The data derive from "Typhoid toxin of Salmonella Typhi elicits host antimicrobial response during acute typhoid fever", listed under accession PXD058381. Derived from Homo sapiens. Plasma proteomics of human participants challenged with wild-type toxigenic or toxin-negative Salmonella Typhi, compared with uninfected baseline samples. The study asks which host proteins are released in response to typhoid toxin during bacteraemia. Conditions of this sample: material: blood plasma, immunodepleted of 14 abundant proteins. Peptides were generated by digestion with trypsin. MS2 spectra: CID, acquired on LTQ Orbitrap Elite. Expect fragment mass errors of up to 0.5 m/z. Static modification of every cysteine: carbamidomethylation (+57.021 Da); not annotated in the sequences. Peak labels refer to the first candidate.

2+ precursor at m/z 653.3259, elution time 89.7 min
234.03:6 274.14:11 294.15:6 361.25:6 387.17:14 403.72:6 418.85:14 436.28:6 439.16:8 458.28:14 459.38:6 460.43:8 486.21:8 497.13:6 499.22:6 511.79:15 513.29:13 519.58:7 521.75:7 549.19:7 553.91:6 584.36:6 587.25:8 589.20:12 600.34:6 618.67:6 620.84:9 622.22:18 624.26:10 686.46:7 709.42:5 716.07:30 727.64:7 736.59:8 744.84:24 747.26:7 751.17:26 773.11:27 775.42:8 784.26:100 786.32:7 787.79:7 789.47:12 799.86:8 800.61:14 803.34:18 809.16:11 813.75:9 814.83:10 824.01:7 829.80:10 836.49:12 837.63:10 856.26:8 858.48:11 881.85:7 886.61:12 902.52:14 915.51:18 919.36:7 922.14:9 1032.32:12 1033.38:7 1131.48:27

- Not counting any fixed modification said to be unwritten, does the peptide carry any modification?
  Yes. Present: formylation on the N-terminus.

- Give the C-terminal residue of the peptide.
  Arginine, written R.

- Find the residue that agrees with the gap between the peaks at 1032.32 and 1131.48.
  A gap of 99.16 fits valine (V), residue mass 99.07.

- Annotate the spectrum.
  274.14 [y2], 387.17 [y3], 458.28 [y4], 686.46 [y6], 800.61 [y7], 915.51 [y8], 919.36 [b8], 1032.32 [b9], 1131.48 [b10], 459.38 [y4+i], 1033.38 [b9+i]

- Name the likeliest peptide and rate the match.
  [+27.9949]-TNFDNDIALVR
P(correct): 85%

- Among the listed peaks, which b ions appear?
  b8, b9 and b10.

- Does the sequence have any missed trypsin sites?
  Zero.

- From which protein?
  Complement C1s subcomponent (C1S, P09871), residues 524 to 534.